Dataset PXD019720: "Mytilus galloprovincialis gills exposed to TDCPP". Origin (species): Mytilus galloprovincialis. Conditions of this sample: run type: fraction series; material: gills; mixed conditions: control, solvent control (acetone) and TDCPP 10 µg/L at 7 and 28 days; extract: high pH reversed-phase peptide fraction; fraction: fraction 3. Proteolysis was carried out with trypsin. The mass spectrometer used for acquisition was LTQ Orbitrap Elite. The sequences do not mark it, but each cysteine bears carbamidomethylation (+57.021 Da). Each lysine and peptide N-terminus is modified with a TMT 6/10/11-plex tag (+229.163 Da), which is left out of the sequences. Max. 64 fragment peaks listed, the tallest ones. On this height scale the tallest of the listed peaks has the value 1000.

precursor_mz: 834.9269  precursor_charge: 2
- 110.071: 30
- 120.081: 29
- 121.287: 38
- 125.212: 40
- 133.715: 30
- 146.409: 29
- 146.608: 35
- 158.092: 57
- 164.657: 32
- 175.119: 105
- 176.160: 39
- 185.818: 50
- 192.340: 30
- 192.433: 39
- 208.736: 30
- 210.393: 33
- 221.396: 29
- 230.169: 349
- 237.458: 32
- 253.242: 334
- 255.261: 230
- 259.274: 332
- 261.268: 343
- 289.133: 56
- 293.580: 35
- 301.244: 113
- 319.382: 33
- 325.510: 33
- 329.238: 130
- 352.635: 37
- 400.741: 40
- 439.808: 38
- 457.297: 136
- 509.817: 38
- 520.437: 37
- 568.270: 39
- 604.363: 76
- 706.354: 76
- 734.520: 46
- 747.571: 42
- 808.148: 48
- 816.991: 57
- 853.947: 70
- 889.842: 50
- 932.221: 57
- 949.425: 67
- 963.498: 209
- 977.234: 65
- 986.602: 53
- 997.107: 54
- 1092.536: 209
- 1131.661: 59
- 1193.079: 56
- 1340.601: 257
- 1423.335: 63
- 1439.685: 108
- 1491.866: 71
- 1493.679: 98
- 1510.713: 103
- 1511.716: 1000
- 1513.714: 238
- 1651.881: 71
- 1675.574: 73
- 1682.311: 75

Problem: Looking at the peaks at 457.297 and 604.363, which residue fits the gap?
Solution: It works out to 147.066, which fits phenylalanine (F) (residue mass 147.068).

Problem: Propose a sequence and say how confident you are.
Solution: VQFTEEEISAMR
Chance of being right: 99%

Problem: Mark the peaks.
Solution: 120.081 = F immonium | 158.092 = y1-17 | 175.119 = y1 | 230.169 = intact tag | 289.133 = y2-17 | 301.244 = a1 | 329.238 = b1 | 457.297 = b2 | 604.363 = b3 | 706.354 = y6 | 963.498 = b6 | 1092.536 = b7 | 1340.601 = y11

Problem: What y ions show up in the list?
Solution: y1, y6 and y11.

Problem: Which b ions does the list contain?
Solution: b1, b2, b3, b6 and b7.

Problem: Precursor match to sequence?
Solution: A theoretical m/z of 834.9269 puts the error at +0.1 ppm.